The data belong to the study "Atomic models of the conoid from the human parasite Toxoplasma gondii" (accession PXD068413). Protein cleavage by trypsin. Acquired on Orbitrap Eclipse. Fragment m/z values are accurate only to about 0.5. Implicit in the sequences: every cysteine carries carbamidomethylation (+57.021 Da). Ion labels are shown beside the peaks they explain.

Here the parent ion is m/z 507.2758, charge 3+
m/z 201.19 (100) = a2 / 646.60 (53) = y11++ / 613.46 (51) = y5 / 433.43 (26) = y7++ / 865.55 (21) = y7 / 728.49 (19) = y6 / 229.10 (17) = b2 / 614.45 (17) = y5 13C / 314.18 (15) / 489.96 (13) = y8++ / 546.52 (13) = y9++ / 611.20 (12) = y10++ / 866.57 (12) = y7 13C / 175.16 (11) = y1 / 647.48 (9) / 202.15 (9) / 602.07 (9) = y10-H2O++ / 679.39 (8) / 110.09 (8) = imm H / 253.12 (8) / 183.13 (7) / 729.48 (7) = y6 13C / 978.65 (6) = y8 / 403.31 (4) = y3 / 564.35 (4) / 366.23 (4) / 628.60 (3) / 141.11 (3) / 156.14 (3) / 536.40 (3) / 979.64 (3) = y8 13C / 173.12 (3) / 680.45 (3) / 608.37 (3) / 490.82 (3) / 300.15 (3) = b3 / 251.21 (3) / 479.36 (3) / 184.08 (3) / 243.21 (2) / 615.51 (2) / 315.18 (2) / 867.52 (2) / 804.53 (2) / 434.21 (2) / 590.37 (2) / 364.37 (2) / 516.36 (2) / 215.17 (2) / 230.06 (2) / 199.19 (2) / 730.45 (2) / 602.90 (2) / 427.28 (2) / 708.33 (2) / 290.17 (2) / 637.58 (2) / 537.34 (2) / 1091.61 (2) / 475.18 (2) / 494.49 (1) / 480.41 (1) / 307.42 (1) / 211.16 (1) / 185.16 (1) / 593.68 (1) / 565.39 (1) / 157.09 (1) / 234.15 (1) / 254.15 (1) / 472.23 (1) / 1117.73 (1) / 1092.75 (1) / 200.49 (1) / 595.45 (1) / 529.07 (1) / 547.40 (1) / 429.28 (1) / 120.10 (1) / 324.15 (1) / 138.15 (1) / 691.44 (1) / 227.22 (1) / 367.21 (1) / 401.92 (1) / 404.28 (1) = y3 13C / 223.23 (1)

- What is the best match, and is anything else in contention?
  DLAELLHDPLLDR
Estimated confidence: 99%
Not ruled out: none in contention

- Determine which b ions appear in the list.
  b2 and b3.